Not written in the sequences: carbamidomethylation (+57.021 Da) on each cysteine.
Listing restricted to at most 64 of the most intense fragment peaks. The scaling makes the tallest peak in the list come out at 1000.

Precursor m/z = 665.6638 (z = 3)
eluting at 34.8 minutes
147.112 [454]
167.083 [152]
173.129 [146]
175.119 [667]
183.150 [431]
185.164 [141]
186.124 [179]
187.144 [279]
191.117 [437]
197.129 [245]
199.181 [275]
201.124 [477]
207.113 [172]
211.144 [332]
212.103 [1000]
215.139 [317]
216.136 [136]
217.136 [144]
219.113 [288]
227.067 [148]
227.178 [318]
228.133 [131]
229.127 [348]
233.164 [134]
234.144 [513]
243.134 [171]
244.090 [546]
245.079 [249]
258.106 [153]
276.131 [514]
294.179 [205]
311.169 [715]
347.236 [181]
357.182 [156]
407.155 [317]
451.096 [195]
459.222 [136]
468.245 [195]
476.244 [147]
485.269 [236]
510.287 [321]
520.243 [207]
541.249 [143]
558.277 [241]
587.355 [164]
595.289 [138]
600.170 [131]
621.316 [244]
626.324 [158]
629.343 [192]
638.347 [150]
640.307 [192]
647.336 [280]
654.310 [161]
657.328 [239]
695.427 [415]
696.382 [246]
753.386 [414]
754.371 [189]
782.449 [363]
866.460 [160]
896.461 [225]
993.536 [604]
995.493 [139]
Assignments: {"y1+": 147.11, "y2+": 234.14, "y4+": 510.29, "y5+": 638.35, "y6+": 753.39, "y7+": 866.46, "y8+": 995.49, "b2+": 219.11, "b3+": 276.13, "b6+": 558.28, "b7+": 657.33, "y2-H2O+": 216.14, "y5-NH3+": 621.32, "y5-NH3++": 311.17, "b6-NH3+": 541.25, "b7-NH3+": 640.31, "a2+": 191.12, "int(DQY)": 407.16, "int(PNVVED)": 654.31}
Rank 1: AFGAPNVVEDEIDQYLSK, 0.99
Monoisotopic mass: 1993.9633 Da
Cleavages seen: 11 of 17
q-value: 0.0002
Taxon: Mus musculus
Precursor neutral mass: 1993.970 Da

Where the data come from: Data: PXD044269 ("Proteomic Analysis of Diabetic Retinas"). The sample was prepared from Mus musculus. Recorded for this sample: strain: C57BL/6J; material: retina; extract: global proteome (no glycan enrichment). The proteins had been digested by trypsin. Mass spectrometer LTQ Orbitrap Velos, fragmentation HCD.